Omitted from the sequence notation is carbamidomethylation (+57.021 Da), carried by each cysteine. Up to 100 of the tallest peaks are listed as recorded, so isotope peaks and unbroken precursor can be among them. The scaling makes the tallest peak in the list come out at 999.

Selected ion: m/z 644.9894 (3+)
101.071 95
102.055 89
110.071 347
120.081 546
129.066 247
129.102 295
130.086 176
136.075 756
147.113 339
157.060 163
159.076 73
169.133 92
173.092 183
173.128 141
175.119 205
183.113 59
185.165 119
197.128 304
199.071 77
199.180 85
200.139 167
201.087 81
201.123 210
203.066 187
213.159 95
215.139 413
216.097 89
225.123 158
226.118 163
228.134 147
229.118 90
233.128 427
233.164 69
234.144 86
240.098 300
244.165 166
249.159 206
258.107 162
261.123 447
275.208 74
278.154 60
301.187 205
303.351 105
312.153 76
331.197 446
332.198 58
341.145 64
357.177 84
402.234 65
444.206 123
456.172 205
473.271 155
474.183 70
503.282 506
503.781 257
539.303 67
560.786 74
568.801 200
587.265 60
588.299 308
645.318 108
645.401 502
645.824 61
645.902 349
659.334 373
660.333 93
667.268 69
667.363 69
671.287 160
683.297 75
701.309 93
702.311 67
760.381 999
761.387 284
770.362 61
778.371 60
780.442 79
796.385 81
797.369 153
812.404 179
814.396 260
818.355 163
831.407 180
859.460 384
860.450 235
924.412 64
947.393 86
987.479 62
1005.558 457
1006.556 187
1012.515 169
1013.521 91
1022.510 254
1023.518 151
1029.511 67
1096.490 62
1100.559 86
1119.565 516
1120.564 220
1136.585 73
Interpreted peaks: 760.381 (y8+) | 136.075 (immonium Y) | 1119.565 (y11+) | 659.334 (y7+) | 147.113 (y1+) | 588.299 (y6+) | 240.098 (b2-H2O+) | 129.102 (y1-H2O+) | 761.387 (y8+ iso1) | 814.396 (b7+) | 1022.510 (y10+) | 1120.564 (y11+ iso1) | 456.172 (b4-H2O+) | 301.187 (y3+) | 130.086 (y1-NH3+) | 244.165 (y2+) | 258.107 (b2+) | 473.271 (y5+) | 797.369 (b7-NH3+) | 1023.518 (y10+ iso1) | 228.134 (y5-H2O++) | 444.206 (internal-TDIN) | 101.071 (immonium Q) | 660.333 (y7+ iso1) | 701.309 (b6+) | 102.055 (a1+) | 796.385 (b7-H2O+) | 683.297 (b6-H2O+) | 474.183 (b4+) | 702.311 (b6+ iso1) | 402.234 (y4+) | 341.145 (b3-H2O+) | 587.265 (b5+)
First choice: EQTDINLPYVTADATGPK
Chance of being right: 99%
Other contenders: -
Calculated mass: 1931.9476 Da
Bonds covered: 14 of 17
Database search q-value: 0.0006
Neutral mass: 1931.946 Da
Order not shown by the fragments: E1-Q2, T3-D4, Y9-V10

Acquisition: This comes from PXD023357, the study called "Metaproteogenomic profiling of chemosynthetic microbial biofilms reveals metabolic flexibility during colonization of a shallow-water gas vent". Proteins extracted in Laemmli buffer with DTT, sonication, 95 °C, then urea; SDS-PAGE in-gel tryptic digest; label-free nanoLC-MS/MS on C18 with Q Exactive HF, data-dependent top-20 HCD; X!Tandem search against metagenomes. Sample conditions: organism: microbial mat metagenome (Epsilon- and Gammaproteobacteria); material: filamentous microbial biofilm; setting: shallow-water marine gas vent, about 3 m depth; extract: total protein, Laemmli buffer and urea, in-gel trypsin digest; method: label-free nanoLC-MS/MS, C18, Q Exactive HF, data-dependent acquisition. Protein digestion was performed with trypsin.